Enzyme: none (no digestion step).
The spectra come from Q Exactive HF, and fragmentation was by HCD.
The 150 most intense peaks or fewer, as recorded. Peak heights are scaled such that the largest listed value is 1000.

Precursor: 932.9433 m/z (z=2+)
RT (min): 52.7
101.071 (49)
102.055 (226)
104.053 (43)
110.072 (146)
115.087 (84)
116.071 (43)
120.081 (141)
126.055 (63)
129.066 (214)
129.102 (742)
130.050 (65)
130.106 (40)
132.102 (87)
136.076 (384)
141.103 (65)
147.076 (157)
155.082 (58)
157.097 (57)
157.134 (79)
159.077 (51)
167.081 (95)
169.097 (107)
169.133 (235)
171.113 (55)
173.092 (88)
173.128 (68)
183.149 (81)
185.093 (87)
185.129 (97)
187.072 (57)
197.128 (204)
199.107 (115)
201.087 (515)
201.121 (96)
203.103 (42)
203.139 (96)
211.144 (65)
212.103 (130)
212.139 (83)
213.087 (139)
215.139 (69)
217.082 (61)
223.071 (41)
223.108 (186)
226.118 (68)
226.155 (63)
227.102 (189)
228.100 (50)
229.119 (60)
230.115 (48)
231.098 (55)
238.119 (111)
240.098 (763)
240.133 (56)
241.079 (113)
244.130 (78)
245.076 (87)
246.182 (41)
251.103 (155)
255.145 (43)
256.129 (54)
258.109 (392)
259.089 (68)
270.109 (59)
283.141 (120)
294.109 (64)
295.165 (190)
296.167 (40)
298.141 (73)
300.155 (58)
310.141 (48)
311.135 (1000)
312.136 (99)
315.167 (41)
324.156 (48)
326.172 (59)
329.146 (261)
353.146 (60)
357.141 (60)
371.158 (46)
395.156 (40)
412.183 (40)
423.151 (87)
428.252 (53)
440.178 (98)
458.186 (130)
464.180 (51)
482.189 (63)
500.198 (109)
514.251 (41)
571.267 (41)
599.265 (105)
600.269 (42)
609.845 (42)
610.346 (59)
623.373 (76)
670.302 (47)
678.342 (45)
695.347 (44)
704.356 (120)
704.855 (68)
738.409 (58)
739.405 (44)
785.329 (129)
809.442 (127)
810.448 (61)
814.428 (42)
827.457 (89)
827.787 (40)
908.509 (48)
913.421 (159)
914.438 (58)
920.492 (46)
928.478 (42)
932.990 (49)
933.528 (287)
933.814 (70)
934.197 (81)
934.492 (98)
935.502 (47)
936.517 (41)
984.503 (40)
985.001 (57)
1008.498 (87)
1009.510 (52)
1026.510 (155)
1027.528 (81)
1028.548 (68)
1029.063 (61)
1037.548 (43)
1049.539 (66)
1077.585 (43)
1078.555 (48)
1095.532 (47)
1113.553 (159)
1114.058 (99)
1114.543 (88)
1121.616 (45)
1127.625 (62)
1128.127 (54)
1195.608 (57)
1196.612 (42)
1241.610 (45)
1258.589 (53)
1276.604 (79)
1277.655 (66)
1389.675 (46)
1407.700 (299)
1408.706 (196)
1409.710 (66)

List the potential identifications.
EQAEPDGTEVADKISYL - 99%

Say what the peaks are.
y1 at 132.102 | y2 at 295.165 | y5 at 623.373 | y6 at 738.409 | y7 at 809.442 | y8 at 908.509 | y9 at 1037.548 | y13 at 1407.700 | y13(2+) at 704.356 | b2 at 258.109 | b3 at 329.146 | b4 at 458.186 | y13-18(2+) at 695.347 | b2-18 at 240.098 | b2-17 at 241.079 | b3-18 at 311.135 | b4-18 at 440.178 | a1 at 102.055 | a2 at 230.115 | int PDG at 270.109 | int AEP at 298.141 | int EVA at 300.155 | int ADK at 315.167 | int PDGT at 371.158 | int ADKI at 428.252 | int PDGTE at 500.198 | int PDGTEV at 599.265 | imm Q at 101.071 | imm Y at 136.076 | y2 isotope at 296.167 | b3-18 isotope at 312.136 | int PDGTEV isotope at 600.269 | y13(2+) isotope at 704.855 | y6 isotope at 739.405 | y7 isotope at 810.448 | y13 isotope at 1408.706 | y13 2nd isotope at 1409.710

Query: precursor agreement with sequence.
The expected m/z is 932.9442, making the error -0.9 ppm.

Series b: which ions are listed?
b2, b3 and b4.

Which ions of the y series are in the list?
y1, y2, y5, y6, y7, y8, y9 and y13.

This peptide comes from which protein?
Fast skeletal muscle myosin heavy chain isoform 2 (G0YU49), residues 373 to 389 (not unique: other genes encoding it, 5).